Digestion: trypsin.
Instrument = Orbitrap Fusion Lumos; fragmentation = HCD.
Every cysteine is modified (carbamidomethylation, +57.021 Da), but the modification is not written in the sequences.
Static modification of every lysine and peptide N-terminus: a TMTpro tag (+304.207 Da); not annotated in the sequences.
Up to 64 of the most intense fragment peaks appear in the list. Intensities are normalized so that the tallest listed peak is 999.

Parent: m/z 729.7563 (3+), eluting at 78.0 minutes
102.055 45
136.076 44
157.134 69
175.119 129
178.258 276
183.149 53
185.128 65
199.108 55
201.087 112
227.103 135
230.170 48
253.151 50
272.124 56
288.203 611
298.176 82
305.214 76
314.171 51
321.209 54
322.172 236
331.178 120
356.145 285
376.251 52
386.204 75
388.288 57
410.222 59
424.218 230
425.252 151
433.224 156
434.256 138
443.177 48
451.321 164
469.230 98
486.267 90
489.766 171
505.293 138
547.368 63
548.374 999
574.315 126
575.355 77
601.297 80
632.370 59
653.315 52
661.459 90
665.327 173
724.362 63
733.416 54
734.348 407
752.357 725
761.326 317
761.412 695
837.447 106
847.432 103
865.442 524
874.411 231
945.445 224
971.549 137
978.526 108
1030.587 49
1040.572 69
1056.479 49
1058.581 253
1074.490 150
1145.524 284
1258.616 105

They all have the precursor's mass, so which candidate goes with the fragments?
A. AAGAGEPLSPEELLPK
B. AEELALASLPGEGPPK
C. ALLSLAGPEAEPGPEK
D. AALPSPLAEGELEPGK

Final answer: A, AAGAGEPLSPEELLPK.

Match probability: 99%
Labelled peaks:
451.321: y1+
548.374: y2+
661.459: y3+
376.251: b1+
632.370: b5+
761.412: b6+
971.549: b8+
1058.581: b9+
1040.572: b9-H2O+
733.416: a6+
1030.587: a9+
298.176: int. PLS
356.145: int. PEE
443.177: int. SPEE
469.230: int. PEEL
653.315: int. PLSPEE
102.055: immonium E
305.214: cleaved tag